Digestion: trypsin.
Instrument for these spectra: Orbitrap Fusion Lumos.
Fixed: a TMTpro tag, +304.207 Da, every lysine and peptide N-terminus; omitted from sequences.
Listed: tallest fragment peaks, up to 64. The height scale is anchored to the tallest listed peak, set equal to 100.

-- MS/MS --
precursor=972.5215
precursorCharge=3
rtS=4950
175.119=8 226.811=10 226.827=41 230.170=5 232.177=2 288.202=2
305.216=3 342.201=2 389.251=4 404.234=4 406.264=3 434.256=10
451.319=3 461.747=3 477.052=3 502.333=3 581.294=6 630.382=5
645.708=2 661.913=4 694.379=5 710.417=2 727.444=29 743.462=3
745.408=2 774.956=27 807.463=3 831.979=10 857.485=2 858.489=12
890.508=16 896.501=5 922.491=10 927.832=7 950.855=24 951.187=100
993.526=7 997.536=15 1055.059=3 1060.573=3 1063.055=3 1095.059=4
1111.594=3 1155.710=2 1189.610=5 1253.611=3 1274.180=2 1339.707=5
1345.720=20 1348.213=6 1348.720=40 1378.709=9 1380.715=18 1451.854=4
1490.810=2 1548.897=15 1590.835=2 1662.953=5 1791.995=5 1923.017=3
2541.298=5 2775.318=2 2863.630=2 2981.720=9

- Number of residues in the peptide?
  19 amino acid residues.

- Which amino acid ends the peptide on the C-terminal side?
  R = arginine.

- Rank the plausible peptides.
  1. EM(+15.99)LLDAMENPEKYPQLTIR | 99%

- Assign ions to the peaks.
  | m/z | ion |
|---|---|
| 175.119 | y1 |
| 288.202 | y2 |
| 305.216 | intact tag |
| 342.201 | internal LLD |
| 389.251 | y3 |
| 406.264 | a1 |
| 434.256 | b1 |
| 502.333 | y4 |
| 581.294 | b2 |
| 630.382 | b3-CH4SO |
| 661.913 | y8²⁺ |
| 694.379 | b3 |
| 710.417 | y6-NH3 |
| 727.444 | y6 |
| 743.462 | b4-CH4SO |
| 774.956 | y10²⁺ |
| 807.463 | b4 |
| 831.979 | y11²⁺ |
| 858.489 | b5-CH4SO |
| 890.508 | y7 |
| 896.501 | y12²⁺ |
| 922.491 | b5 |
| 951.187 | precursor-CH4SO³⁺ |
| 993.526 | b6 |
| 997.536 | y14²⁺ |
| 1055.059 | y15²⁺ |
| 1060.573 | b7-CH4SO |
| 1095.059 | b13²⁺ |
| 1111.594 | y16²⁺ |
| 1189.610 | b8-CH4SO |
| 1253.611 | b8 |
| 1451.854 | y9 |
| 1548.897 | y10 |
| 1662.953 | y11 |
| 1791.995 | y12 |
| 1923.017 | y13 |

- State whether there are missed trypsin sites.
  1 missed, following K12.

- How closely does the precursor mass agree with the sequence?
  Calculated m/z 972.5216 implies an error of -0.1 ppm.